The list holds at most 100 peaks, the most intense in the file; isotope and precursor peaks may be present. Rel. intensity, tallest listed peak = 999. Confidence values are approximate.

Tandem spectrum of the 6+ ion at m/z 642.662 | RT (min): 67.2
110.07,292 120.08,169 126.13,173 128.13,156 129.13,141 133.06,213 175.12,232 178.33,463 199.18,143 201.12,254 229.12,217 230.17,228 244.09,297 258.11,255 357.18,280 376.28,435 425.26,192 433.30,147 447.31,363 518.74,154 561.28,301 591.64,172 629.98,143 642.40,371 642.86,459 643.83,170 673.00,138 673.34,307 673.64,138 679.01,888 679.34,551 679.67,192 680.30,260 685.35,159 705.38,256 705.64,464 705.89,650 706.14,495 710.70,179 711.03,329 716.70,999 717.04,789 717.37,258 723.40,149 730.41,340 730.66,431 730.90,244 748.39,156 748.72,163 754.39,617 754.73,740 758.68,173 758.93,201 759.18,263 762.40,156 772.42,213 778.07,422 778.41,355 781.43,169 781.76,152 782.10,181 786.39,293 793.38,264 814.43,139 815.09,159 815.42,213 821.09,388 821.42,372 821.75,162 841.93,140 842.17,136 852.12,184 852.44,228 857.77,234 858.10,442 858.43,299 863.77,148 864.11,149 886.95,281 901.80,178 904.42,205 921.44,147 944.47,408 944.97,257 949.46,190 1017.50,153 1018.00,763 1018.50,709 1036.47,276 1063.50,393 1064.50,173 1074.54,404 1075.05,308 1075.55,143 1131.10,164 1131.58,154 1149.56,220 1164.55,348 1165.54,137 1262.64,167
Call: IDQLEGDHQLIQEALIFDNK(+229.16)HTNYTMEHIR, 99%
Modified residues: a TMT 6/10/11-plex tag on K20
Calculated monoisotopic mass: 3849.9311 Da
Share of listed intensity explained: 55%
Cleavages seen: 19 of 29
Protein: Alpha-actinin-1 (ACTN1, P12814)
Protein's organism: Homo sapiens
Precursor neutral mass: 3849.928 Da
Fragment annotation: 716.70 y15+++, 679.01 y14+++, 717.04 y15+++ isotope, 1018.00 y14++, 754.73 y16+++ isotope, 1018.50 y14++ isotope, 754.39 y16+++, 679.34 y14+++ isotope, 778.07 y17+++, 944.47 y13++, 1074.54 y15++, 1063.50 y8, 821.09 y18+++, 821.42 y18+++ isotope, 778.41 y17+++ isotope, 1164.55 y9, 1075.05 y15++ isotope, 244.09 int(DQ), 786.39 y6, 110.07 imm H, 886.95 y12++, 357.18 b3, 1036.47 b9, 717.37 y15+++ 2nd isotope, 944.97 y13++ isotope, 258.11 int(QE), 201.12 a2, 175.12 y1, 852.44 b15++, 230.17 intact tag, 1149.56 b10, 229.12 b2, 679.67 y14+++ 2nd isotope, 425.26 y3, 949.46 y7, 1064.50 y8 isotope, 126.13 tag reporter, 591.64 y12+++, 120.08 imm F, 1262.64 b11, 1131.10 y16++, 685.35 y5, 128.13 tag reporter, 518.74 b9++, 629.98 y13+++, 1075.55 y15++ 2nd isotope, 129.13 tag reporter

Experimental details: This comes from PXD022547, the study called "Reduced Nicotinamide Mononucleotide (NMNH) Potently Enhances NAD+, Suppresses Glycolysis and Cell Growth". Sample origin: Homo sapiens. Conditions of this sample: material: cultured cells. Peptides were generated by digestion with trypsin. Instrument and fragmentation method: Orbitrap Fusion Lumos, HCD.